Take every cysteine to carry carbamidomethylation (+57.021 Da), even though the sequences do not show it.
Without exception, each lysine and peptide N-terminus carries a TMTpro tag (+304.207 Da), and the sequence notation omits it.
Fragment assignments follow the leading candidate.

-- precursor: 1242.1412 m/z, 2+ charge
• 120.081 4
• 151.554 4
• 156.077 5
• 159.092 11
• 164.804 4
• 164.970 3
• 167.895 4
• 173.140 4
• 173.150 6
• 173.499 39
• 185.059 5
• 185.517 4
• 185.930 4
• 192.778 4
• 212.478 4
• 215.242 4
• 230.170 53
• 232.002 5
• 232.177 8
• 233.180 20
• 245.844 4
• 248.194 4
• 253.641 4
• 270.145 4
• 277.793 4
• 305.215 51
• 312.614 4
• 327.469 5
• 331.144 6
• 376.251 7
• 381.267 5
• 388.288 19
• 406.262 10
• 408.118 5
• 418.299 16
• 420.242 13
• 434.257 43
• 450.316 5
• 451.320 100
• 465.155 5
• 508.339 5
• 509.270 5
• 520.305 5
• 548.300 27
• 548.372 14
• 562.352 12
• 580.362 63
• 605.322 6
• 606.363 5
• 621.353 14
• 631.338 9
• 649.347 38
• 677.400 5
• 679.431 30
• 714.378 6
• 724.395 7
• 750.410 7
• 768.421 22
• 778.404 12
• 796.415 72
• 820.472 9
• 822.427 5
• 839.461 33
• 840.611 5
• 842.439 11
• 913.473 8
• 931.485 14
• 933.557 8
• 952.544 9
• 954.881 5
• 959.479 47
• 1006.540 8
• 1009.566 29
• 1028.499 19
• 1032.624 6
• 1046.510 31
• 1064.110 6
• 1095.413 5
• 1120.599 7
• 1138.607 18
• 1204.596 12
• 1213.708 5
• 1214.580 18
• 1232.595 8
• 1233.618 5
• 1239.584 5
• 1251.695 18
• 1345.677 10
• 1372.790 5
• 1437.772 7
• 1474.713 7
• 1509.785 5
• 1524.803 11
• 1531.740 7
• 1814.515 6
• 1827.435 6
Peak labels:
451.32 → y1 +K
580.36 → y2 +E
679.43 → y3 +V
839.46 → y4 +C
952.54 → y5 +L
1009.57 → y6 +G
1138.61 → y7 +E
1251.70 → y8 +L
1437.77 → y9 +W
1524.80 → y10 +S
434.26 → b1 +E
548.30 → b2 +N
649.35 → b3 +T
796.42 → b4 +F
959.48 → b5 +Y
1046.51 → b6 +S
1232.60 → b7 +W
1345.68 → b8 +L
1474.71 → b9 +E
1531.74 → b10 +G
562.35 → y2-H2O
822.43 → y4-NH3
1120.60 → y7-H2O
631.34 → b3-H2O
778.40 → b4-H2O
1028.50 → b6-H2O
1214.58 → b7-H2O
406.26 → a1
520.31 → a2
621.35 → a3
768.42 → a4
931.49 → a5
1204.60 → a7
1233.62 → precursor-NH3++
331.14 → int. GLC
120.08 → immonium F
159.09 → immonium W
305.22 → tag ion
Rank 1: ENTFYSWLEGLCVEK
Conf.: 0.99
PTMs: only the fixed ones
Chemical formula: C101[13C]14H173N21[15N]4O33S
Monoisotopic mass: 2482.2699 Da
From protein: ERO1-like protein alpha (Ero1a, Q8R4A1)
Position in protein: 226-240
Protein's organism: Rattus norvegicus
Residues the ladder does not order: none

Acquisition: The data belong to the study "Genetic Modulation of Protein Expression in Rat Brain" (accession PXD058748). The sample was sourced from Rattus norvegicus. The sample: material: whole brain. Enzymatic digestion was performed using trypsin. Instrument: Orbitrap Fusion, HCD.